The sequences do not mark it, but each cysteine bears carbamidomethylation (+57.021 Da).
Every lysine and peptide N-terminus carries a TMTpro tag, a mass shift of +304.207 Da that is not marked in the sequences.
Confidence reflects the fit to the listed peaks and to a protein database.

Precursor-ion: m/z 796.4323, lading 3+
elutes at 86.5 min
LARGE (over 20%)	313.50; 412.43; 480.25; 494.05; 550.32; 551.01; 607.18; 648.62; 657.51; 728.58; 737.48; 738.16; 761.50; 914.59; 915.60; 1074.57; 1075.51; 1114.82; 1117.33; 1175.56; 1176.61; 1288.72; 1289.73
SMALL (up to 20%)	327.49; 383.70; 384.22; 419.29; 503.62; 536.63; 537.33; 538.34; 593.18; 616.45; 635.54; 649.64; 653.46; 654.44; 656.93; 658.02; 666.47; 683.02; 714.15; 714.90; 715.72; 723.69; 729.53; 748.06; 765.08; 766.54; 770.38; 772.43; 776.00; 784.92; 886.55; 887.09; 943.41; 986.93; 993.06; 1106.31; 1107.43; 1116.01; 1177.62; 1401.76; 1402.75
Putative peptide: NPHLGYILTCPSNLGTGLR
Conf.: 99%
PTMs: only the fixed ones
Elemental formula: C99[13C]7H172N28[15N]2O30S
Mass error: -0.0 ppm
Share of listed intensity explained: 67%
Taxon: Mus musculus
Precursor neutral mass: 2386.275 Da
Specificity: one end was not made by the enzyme
Interpreted peaks:
503.62 → y5
616.45 → y6
914.59 → y9
1074.57 → y10
1175.56 → y11
1288.72 → y12
1401.76 → y13
419.29 → b1
653.46 → b3
766.54 → b4
383.70 → b4++
412.43 → b5++
494.05 → b6++
550.32 → b7++
607.18 → b8++
657.51 → b9++
737.48 → b10++
886.55 → b13++
943.41 → b14++
648.62 → b9-H2O++
728.58 → b10-H2O++
654.44 → b3 isotope
915.60 → y9 isotope
1075.51 → y10 isotope
1176.61 → y11 isotope
1289.73 → y12 isotope
1402.75 → y13 isotope

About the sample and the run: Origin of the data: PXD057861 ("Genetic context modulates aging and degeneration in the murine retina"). The sample was sourced from Mus musculus. Conditions of this sample: material: retina; mixed conditions: nine mouse strains at 4, 12 and 18 months, both sexes, plus pooled carrier channel. Protein cleavage by trypsin. The peptide ions were fragmented by CID; the mass spectrometer was Orbitrap Eclipse. Fragment m/z values are accurate only to about 0.5.